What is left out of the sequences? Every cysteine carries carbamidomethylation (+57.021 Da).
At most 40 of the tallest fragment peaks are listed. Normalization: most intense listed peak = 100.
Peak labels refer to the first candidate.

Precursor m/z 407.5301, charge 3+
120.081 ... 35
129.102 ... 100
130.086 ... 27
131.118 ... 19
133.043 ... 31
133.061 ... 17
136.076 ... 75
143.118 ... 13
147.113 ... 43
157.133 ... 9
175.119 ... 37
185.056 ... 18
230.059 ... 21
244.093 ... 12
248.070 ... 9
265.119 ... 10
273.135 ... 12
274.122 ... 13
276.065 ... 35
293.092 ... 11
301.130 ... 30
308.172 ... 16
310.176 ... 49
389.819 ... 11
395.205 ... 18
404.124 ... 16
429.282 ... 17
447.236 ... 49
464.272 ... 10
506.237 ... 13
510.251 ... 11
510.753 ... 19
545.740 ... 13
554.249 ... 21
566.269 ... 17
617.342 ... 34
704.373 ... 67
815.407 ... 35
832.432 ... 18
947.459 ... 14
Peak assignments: y1 = 147.113; y2 = 310.176; y3 = 447.236; y5 = 617.342; y6 = 704.373; y7 = 832.432; y8 = 947.459; y9(2+) = 554.249; b2 = 274.122; y1-18 = 129.102; y1-17 = 130.086; y7-17 = 815.407; y9-17(2+) = 545.740; internal DQ = 244.093; internal CD-28 = 248.070; internal HY-28 = 273.135; internal CD = 276.065; internal HY = 301.130; internal GIH = 308.172; internal SGIH = 395.205; internal CDQ = 404.124; imm. C(cam) = 133.043; imm. Y = 136.076
Possible peptides:
1. ICDQSGIHYK (99%)
Chemical formula: C52H81N15O17S
Explained intensity: 72%
Bonds covered: 8 of 9
Order taken from the database: G6-I7

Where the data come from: The sample was prepared from Cricetulus griseus. Sample details: strain: CHO-K1GS (non-antibody producing); material: cell pellet; medium: CD FortiCHO with 4 mM L-glutamine; treatment: cycloheximide before harvest; dose: 100 µg/ml for 5 min; time: 96 h (exponential phase). Protease used: trypsin. MS/MS on Orbitrap Eclipse, fragmentation by HCD.